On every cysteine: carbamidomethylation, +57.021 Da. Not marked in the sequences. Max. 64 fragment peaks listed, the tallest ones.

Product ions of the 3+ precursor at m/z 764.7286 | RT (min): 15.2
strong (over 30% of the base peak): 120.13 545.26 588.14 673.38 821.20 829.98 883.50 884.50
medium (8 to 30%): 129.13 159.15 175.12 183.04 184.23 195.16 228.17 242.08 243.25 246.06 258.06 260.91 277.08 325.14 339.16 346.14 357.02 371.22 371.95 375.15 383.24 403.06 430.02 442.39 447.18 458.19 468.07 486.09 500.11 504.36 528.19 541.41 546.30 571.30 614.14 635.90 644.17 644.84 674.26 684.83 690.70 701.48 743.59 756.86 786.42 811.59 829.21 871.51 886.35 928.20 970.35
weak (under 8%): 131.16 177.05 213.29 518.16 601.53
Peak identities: 175.12 y1+ +R, 545.26 y4+ +PLC, 673.38 y5+ +K, 786.42 y6+ +L, 883.50 y7+ +P, 442.39 y7++, 644.84 y11++, 886.35 y15++, 159.15 b2+ +TG, 246.06 b3+ +S, 375.15 b4+ +E, 228.17 b3-H2O+, 131.16 a2+, 588.14 y10++ or b11++, 120.13 imm. F, 546.30 y4+ isotope, 674.26 y5+ isotope, 884.50 y7+ isotope
ID: TGSEM[Oxidation]LQELLGFSPLKPLCR (confident)
Modifications: oxidation on M5 | Elemental formula: C100H166N26O31S2 | Calculated monoisotopic mass: 2291.1654 Da | Mass error: -0.6 ppm | Matched intensity: 44% | Observed mass: 2291.164 Da | Order not shown by the fragments: T1-G2, L6-L9, L10-S13, P17-C19

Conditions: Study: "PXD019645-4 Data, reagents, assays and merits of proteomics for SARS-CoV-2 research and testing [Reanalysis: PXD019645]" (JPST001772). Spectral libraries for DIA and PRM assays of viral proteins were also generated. The protease here was trypsin. Acquired on Orbitrap Fusion Lumos. Fragment tolerance: 0.5 m/z.